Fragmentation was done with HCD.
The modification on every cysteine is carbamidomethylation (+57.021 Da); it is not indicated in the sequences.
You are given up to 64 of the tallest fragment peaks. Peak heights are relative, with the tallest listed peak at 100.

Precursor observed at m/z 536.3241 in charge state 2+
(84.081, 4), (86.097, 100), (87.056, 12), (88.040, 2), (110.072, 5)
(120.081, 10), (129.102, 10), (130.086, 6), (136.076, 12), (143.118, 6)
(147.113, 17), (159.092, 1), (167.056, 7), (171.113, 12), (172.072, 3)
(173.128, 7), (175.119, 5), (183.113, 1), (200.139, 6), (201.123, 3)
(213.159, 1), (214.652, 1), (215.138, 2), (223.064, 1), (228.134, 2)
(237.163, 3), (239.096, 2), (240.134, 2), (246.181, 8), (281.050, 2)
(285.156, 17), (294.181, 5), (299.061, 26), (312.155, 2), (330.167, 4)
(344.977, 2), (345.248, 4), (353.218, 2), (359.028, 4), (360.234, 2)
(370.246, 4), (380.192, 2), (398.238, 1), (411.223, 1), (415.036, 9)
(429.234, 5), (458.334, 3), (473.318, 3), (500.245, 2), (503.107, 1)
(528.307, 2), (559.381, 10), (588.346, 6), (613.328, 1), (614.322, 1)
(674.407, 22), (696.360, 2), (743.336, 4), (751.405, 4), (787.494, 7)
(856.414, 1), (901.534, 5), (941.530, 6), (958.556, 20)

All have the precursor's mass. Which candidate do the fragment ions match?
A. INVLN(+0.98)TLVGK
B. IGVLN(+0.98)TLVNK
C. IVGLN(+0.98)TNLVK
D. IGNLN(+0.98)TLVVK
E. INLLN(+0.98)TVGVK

Answer: D

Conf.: 99%
What each peak is: 84.081 K-NH3 immonium, 86.097 L/I immonium, 87.056 N immonium, 129.102 y1-H2O+, 130.086 y1-NH3+, 143.118 a2+, 147.113 y1+, 171.113 b2+, 172.072 GN internal, 200.139 NL-CO internal, 213.159 LV internal, 215.138 TL internal, 228.134 NL internal, 246.181 y2+, 285.156 b3+, 312.155 LN(+0.98)T-H2O internal, 330.167 LN(+0.98)T internal, 345.248 y3+, 370.246 a4+, 398.238 b4+, 429.234 N(+0.98)TLV internal, 458.334 y4+, 559.381 y5+, 674.407 y6+, 787.494 y7+, 901.534 y8+, 941.530 y9-NH3+, 958.556 y9+